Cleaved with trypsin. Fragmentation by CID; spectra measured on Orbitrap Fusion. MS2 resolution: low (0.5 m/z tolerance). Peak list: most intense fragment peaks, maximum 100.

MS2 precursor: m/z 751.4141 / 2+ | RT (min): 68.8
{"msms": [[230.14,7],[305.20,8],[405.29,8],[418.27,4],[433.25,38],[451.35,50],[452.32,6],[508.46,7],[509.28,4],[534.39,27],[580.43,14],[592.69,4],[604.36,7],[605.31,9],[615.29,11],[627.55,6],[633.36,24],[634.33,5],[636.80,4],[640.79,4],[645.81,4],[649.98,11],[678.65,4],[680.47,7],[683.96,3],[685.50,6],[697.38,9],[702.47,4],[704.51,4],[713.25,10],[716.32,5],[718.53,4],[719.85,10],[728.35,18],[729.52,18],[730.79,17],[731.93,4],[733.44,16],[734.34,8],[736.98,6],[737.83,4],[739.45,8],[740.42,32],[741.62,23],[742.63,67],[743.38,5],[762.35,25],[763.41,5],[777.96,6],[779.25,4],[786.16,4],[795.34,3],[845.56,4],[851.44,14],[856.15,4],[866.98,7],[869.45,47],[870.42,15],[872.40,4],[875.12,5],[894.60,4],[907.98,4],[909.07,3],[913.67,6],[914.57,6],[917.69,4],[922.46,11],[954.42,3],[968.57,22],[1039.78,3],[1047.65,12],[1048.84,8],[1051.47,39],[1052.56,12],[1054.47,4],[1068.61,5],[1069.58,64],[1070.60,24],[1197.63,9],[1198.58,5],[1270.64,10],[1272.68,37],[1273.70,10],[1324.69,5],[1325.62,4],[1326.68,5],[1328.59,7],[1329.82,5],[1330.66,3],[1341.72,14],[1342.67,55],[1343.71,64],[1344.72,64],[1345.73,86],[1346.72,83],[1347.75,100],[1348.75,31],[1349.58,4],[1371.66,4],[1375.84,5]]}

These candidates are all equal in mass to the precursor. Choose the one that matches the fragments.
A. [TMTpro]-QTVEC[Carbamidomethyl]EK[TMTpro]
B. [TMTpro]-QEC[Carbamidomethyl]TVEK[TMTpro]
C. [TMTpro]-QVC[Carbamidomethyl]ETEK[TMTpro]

[TMTpro]-QTVEC[Carbamidomethyl]EK[TMTpro], candidate A.

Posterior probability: 99%
Identified fragments: precursor-H2O++ = 742.63 | y6+ = 1069.58 | y1+ = 451.35 | y4+ = 869.45 | b6+ = 1051.47 | b1+ = 433.25 | y3+ = 740.42 | b2+ = 534.39 | b4+ = 762.35 | b3+ = 633.36 | y6+ isotope = 1070.60 | y5+ = 968.57 | y4+ isotope = 870.42 | y4-H2O+ = 851.44 | y2+ = 580.43 | b3-H2O+ = 615.29 | b5+ = 922.46 | a3+ = 605.31 | a1+ = 405.29 | y1+ isotope = 452.32 | b3+ isotope = 634.33 | b4+ isotope = 763.41